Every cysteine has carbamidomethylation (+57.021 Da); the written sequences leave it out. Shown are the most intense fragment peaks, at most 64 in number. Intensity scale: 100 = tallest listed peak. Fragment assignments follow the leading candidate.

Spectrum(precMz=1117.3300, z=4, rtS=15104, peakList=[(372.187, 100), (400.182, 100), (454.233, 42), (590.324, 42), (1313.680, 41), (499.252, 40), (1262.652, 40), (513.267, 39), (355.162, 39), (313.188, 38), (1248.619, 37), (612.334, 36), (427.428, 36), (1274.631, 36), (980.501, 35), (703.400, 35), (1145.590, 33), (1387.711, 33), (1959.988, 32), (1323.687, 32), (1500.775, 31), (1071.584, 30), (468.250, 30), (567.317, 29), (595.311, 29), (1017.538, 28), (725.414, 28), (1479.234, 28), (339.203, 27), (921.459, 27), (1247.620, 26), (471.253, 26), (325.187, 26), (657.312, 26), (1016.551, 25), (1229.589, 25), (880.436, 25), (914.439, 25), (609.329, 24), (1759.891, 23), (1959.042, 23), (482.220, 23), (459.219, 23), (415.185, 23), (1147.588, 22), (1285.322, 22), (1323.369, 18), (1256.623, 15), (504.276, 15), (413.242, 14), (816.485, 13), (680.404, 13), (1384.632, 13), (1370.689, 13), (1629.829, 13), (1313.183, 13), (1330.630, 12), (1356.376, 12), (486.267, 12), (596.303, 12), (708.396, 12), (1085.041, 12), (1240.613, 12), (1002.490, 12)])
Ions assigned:
  313.188 internal-NVV
  339.203 internal-PLQ
  372.187 a(4)
  400.182 b(4)
  471.253 a(5)
  482.220 b(5)-17
  486.267 y(4)-18
  499.252 b(5)
  504.276 y(4)
  595.311 b(6)-17
  612.334 b(6)
  708.396 b(7)-17
  725.414 b(7)
  1016.551 y(8)
  1085.041 y(18)-17^2
  1145.590 y(9)
  1247.620 y(32)^3
  1256.623 y(10)-18
  1262.652 y(21)^2
  1274.631 y(10)
  1285.322 y(33)^3
  1313.183 y(22)^2
  1313.680 y(22)^2 iso1
  1370.689 y(23)^2
  1387.711 y(11)
  1500.775 y(12)
  1629.829 y(13)
Proposed sequence: GENVVLLGEIDLEKESDTPLQQVSIEEILEEQRVEQQTK picked at isotope +1 (good, 85%)
Chemical formula: C191H318N50O72 | Calculated mass: 4464.2759 Da | Explained intensity: 47% | Protein match: U6 snRNA-associated Sm-like protein LSm1 (LSM1, O15116) | Residues: 68-106 | Protein's organism: Homo sapiens

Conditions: The sample originates from Homo sapiens. The digest was prepared with trypsin. The data were collected using HCD fragmentation.